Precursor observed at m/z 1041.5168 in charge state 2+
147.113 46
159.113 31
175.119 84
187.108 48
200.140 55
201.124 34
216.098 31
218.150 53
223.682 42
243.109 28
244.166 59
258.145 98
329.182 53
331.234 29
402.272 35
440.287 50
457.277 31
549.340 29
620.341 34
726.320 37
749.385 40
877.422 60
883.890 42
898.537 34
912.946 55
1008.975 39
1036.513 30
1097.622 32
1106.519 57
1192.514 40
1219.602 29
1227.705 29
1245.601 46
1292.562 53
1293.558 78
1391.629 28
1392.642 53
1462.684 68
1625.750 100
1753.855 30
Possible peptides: {"SVAAKYENIC[Nethylmaleimide]EEAFALAK": "firm, 99%"}
Modifications: N-ethylmaleimide on C10
Matched intensity: 55%
Backbone bonds with an ion: 13 of 17
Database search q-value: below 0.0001
Protein match: 2-oxoglutarate dehydrogenase, mitochondrial (Ogdh1, A8JNU6)
Protein's organism: Drosophila melanogaster
Order not shown by the fragments: S1-V2, C10-A13
Identified fragments: {"y13": 1625.750, "b3": 258.145, "y12": 1462.684, "y14^2+": 877.422, "y9": 1106.519, "y2-H2O": 200.140, "y15^2+": 912.946, "b4": 329.182, "y2": 218.150, "b2": 187.108, "y1": 147.113, "b7": 749.385, "y4": 402.272, "b6": 620.341, "y2-NH3": 201.124, "b5": 457.277, "a2": 159.113, "y14": 1753.855, "y10": 1219.602, "y3": 331.234, "y5": 549.340}

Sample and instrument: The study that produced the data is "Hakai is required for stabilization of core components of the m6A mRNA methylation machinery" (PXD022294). Taxon: Drosophila melanogaster. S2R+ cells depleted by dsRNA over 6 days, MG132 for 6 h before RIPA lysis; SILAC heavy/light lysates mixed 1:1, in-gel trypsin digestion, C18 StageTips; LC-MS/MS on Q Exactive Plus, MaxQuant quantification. Sample details: strain: S2R+; material: cells; genotype: control knockdown (lacZ dsRNA). Proteins were digested with trypsin. The fragmentation method was HCD, and the measurements were made on Q Exactive Plus.